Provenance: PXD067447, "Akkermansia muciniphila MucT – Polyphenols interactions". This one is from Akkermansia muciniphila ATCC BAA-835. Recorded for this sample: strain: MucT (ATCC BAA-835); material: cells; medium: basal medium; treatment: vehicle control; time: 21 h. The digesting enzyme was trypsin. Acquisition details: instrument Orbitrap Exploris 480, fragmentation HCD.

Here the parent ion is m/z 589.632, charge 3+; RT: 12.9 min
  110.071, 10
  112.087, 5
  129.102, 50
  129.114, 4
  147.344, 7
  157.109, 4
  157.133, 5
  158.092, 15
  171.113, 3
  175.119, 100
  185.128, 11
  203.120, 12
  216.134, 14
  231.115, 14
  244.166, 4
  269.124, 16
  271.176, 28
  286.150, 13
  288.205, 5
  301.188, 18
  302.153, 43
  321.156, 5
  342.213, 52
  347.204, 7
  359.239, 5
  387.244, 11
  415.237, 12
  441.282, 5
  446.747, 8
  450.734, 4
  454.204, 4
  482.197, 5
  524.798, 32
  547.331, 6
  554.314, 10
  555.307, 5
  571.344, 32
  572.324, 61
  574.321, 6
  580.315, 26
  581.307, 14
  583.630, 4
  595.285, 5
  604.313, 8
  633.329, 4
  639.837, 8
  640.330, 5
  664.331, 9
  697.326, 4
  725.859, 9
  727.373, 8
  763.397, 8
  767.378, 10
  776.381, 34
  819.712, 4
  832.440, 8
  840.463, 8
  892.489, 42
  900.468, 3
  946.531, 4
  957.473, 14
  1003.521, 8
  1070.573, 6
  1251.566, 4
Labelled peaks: y1-H2O+ 129.102, y15++ 776.381, y3+ 301.188, y9+ 957.473, b2+ 216.134, y15-H2O++ 767.378, immonium H 110.071, y6+ 664.331, y14++ 725.859, y7+ 763.397, y11++ 604.313, y12++ 639.837, y10+ 1070.573, y8++ 450.734, b7+ 697.326, y2+ 244.166, precursor-H2O+++ 583.630, y8+ 900.468
ID: SKTGDAHLGHVFTDGPK
P(correct): 99%
Other possibilities: none found
Elemental formula: C77H119N23O25; Calculated monoisotopic mass: 1765.8747 Da; Explained intensity: 24%; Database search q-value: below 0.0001; Source protein: Multifunctional fusion protein (msrB, B2UQK3); Taxon: Akkermansia muciniphila; Order not fixed by the main ion series: S1-K2, G4-D5, F12-D14, P16-K17
Likely interfering peptide: ERPSSAVLYR (2+), giving y1+ 175.119, b2+ 286.150, b7+ 727.373, b8+ 840.463, y8+ 892.489, b9+ 1003.521